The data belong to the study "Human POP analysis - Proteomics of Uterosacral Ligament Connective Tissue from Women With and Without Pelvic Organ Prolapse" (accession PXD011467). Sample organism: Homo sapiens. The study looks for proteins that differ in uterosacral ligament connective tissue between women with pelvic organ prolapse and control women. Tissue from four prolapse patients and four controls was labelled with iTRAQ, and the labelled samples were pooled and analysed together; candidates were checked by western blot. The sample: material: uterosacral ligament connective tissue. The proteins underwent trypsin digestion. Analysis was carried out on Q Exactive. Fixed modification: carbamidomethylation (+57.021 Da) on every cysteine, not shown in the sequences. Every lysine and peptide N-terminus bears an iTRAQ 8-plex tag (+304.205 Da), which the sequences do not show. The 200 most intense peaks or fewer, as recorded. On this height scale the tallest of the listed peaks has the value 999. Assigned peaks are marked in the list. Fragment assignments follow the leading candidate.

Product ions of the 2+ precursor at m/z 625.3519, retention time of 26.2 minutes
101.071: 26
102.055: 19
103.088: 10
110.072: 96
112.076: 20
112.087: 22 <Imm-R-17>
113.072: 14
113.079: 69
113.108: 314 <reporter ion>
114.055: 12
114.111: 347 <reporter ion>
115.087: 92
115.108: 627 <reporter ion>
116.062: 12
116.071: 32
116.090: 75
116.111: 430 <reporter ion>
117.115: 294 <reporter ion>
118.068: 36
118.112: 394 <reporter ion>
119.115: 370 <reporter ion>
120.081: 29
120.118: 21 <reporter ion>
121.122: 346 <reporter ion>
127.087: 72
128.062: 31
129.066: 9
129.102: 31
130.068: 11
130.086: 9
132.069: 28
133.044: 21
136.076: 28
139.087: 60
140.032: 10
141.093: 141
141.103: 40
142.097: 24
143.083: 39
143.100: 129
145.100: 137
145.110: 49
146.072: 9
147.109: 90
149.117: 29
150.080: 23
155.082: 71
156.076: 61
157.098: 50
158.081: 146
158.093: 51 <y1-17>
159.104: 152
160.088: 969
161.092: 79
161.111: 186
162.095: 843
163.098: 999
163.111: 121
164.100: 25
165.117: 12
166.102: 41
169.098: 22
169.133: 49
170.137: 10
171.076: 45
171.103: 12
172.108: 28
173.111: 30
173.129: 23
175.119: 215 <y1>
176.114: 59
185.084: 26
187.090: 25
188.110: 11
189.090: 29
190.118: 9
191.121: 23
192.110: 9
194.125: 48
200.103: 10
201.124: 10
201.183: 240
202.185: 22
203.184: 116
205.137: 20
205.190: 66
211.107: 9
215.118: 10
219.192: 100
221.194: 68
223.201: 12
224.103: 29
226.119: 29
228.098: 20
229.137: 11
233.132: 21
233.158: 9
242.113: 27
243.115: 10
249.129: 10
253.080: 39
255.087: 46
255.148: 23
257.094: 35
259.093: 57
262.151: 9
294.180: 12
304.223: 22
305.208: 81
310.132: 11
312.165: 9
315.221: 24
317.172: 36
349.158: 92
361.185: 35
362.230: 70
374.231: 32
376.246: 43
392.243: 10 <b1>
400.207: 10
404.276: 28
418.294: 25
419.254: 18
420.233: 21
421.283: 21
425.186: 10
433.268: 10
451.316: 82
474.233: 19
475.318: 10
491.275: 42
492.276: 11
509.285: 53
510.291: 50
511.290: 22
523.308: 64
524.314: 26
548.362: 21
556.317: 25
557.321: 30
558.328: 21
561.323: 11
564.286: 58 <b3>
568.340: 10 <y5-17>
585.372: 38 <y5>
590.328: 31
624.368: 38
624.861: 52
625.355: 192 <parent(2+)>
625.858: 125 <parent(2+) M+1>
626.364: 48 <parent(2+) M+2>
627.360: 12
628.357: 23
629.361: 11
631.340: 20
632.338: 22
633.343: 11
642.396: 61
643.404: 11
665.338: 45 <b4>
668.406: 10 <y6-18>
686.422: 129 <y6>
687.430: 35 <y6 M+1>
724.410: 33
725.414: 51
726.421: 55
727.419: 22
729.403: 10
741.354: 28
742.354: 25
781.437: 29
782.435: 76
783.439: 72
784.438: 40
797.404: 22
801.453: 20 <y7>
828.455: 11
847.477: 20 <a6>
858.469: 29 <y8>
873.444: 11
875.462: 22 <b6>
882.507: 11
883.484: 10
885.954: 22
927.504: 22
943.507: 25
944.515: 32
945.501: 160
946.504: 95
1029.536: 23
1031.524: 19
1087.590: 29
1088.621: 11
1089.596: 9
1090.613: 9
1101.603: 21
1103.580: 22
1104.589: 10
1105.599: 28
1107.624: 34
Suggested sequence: SGDTPITVR (0.90)
Modifications: only the fixed ones | Calculated mass: 1248.6981 Da | Precursor error: -7.1 ppm | Explained intensity: 31% | Taxon: Homo sapiens